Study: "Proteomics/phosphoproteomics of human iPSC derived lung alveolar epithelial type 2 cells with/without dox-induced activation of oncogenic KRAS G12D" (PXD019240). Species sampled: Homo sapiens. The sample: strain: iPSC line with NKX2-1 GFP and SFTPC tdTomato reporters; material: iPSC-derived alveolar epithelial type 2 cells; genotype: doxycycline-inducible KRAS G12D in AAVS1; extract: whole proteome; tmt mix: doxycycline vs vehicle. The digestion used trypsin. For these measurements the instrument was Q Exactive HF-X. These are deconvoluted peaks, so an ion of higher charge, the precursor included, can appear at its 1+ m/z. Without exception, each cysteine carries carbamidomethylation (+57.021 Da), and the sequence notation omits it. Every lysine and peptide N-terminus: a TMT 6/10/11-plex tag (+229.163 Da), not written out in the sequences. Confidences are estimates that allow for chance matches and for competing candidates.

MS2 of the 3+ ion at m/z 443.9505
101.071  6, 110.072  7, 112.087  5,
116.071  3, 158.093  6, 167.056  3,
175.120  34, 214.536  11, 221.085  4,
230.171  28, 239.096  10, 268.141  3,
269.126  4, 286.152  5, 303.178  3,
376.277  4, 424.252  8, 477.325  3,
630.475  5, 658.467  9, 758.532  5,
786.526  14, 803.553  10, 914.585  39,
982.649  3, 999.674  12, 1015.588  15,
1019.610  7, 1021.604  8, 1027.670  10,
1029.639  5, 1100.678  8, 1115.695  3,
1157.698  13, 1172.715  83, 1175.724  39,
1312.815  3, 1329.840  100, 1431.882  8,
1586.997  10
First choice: AKQQIQR
Chance of being right: 90%
Also possible: AKQQLQR (confidence 5%)
Formula: C52[13C]8H106N16[15N]2O15; Precursor error: +0.2 ppm; Matched intensity: 51%; Bond coverage: 6 of 6; Measured neutral mass: 1328.830 Da; Order not shown by the fragments: none
Fragment matches (top candidate):
101.071  Q immonium
112.087  R-NH3 immonium
158.093  y1-NH3
175.120  y1
230.171  intact tag
286.152  y2-NH3
303.178  y2
630.475  a2
658.467  b2
758.532  a3
786.526  b3
914.585  b4
999.674  a5
1027.670  b5
1029.639  y6
1329.840  precursor